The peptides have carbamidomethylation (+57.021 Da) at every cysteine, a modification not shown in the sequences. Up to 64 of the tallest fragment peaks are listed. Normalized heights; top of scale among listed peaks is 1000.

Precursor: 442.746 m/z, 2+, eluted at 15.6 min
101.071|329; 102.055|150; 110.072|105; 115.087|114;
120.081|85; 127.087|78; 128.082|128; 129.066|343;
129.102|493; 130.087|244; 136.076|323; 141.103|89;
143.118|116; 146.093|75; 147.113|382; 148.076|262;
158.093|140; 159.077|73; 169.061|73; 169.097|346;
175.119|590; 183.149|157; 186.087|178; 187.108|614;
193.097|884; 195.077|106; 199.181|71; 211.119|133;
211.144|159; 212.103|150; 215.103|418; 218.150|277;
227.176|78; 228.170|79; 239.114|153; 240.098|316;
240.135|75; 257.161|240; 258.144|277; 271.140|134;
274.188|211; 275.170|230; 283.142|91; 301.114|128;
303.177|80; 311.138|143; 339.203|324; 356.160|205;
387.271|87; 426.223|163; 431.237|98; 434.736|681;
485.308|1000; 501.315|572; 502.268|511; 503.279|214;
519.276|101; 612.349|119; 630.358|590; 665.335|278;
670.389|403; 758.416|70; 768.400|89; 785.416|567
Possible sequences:
* VDGQPLQK (confidence 0.98)
Modified residues: none | Protein match: FHA domain-containing protein (D9Q98_008326, A0A9D4YTA8) | Measured neutral mass: 883.477 Da | Residues the ladder does not order: G3-Q4, P5-L6
Fragment assignments: immonium Q at 101.071, y1-H2O+ at 129.102, y1-NH3+ at 130.087, y1+ at 147.113, a2+ at 187.108, b2+ at 215.103, y2-H2O+ at 257.161, y2-NH3+ at 258.144, y2+ at 275.170, GQP internal at 283.142, DGQ internal at 301.114, QPL internal at 339.203, y4+ at 485.308, y6+ at 670.389, y7+ at 785.416

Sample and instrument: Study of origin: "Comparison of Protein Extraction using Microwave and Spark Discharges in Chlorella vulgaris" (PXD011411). Sample organism: Chlorella vulgaris. Conditions of this sample: material: whole cells; treatment: spark discharge; extract: pellet; time: directly processed. Proteolysis was carried out with trypsin. Fragmentation by HCD; spectra measured on Q Exactive.